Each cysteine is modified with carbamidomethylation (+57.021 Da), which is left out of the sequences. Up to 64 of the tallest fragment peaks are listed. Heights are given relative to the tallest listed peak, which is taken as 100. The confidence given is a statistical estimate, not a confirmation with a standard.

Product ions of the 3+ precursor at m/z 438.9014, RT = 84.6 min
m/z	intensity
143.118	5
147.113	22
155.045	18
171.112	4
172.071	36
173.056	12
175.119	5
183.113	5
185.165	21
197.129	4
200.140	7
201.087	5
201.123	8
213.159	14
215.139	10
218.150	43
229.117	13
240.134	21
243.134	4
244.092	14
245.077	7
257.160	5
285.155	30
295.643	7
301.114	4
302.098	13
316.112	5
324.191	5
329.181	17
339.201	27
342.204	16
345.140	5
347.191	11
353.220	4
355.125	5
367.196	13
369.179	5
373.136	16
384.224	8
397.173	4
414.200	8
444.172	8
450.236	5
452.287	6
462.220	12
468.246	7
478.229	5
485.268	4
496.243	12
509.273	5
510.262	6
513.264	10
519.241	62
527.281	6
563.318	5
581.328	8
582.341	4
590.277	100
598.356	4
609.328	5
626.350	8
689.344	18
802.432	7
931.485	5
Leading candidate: GNLVELVAGDEAK
Certainty: near certain
Runners-up: none found
Mods: none | Chemical formula: C56H95N15O21 | Precursor error: -0.2 ppm | Share of listed intensity explained: 79% | Backbone bonds with an ion: 11 of 12 | Protein match: Copper-binding protein (Rmet_0422, Q1LRB8) | Residues: 70-82 | Order not fixed by the main ion series: G1-N2
Fragment matches: [(143.118, "internal VA-CO"), (147.113, "y1"), (155.045, "b2-NH3"), (171.112, "internal VA"), (172.071, "b2"), (173.056, "internal GD"), (185.165, "internal LV-CO"), (200.140, "y2-H2O"), (201.087, "internal EA"), (201.123, "y2-NH3"), (213.159, "internal LV"), (215.139, "internal EL-CO"), (218.150, "y2"), (229.117, "internal VE"), (243.134, "internal EL"), (244.092, "internal AGD"), (245.077, "internal DE"), (257.160, "a3"), (285.155, "b3"), (295.643, "y6^2"), (302.098, "internal GDE"), (316.112, "internal DEA"), (324.191, "internal LVE-H2O"), (329.181, "y3-H2O"), (342.204, "internal LVE"), (347.191, "y3"), (367.196, "b4-NH3"), (373.136, "internal AGDE"), (384.224, "b4"), (462.220, "y4"), (485.268, "a5"), (496.243, "b5-NH3"), (513.264, "b5"), (519.241, "y5"), (590.277, "y6"), (598.356, "a6"), (609.328, "b6-NH3"), (626.350, "b6"), (689.344, "y7"), (802.432, "y8")]

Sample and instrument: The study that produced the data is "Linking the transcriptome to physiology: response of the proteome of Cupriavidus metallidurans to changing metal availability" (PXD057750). Sample species: Cupriavidus metallidurans CH34. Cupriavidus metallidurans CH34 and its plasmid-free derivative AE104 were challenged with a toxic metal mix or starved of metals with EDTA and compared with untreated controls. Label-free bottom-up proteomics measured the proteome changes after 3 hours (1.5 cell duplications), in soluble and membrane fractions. Enzyme: trypsin. MS/MS on Orbitrap Exploris 480, fragmentation by HCD.